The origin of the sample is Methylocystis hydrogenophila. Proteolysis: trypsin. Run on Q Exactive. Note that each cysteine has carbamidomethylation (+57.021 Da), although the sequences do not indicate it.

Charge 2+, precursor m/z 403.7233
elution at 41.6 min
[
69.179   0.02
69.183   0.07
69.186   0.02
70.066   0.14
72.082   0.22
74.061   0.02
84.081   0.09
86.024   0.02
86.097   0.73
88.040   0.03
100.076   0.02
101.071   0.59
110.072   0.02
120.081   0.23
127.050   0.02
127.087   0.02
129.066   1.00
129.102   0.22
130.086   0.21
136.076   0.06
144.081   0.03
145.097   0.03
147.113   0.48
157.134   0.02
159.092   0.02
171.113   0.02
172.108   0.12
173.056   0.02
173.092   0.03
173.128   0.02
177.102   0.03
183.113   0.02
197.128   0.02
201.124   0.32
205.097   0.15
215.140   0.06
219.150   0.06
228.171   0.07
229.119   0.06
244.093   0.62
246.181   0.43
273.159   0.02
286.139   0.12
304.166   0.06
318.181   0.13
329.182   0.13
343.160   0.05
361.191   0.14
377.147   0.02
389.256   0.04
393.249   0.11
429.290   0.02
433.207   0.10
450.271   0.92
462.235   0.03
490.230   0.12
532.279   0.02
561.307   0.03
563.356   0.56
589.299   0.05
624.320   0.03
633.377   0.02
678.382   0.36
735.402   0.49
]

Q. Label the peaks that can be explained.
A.
m/z 147.113: y1
m/z 246.181: y2
m/z 393.249: y3
m/z 450.271: y4
m/z 563.356: y5
m/z 678.382: y6
m/z 735.402: y7
m/z 129.066: b2
m/z 244.093: b3
m/z 129.102: y1-H2O
m/z 130.086: y1-NH3
m/z 228.171: y2-H2O
m/z 101.071: a2
m/z 171.113: internal IG
m/z 173.056: internal GD
m/z 177.102: internal GF-CO
m/z 201.124: internal DI-CO
m/z 205.097: internal GF
m/z 229.119: internal DI
m/z 286.139: internal GDI
m/z 304.166: internal GFV
m/z 318.181: internal IGF
m/z 343.160: internal GDIG
m/z 433.207: internal DIGF
m/z 72.082: V immonium
m/z 84.081: K-NH3 immonium
m/z 86.097: L/I immonium
m/z 88.040: D immonium
m/z 120.081: F immonium

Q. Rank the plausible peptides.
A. AGDIGFVK (confidence 99%)

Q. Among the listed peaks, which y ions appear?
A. y1, y2, y3, y4, y5, y6 and y7.

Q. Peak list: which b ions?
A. b2 and b3.

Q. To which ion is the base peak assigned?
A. At m/z 129.066: b2, corresponding to the first 2 residues (AG), charge 1+.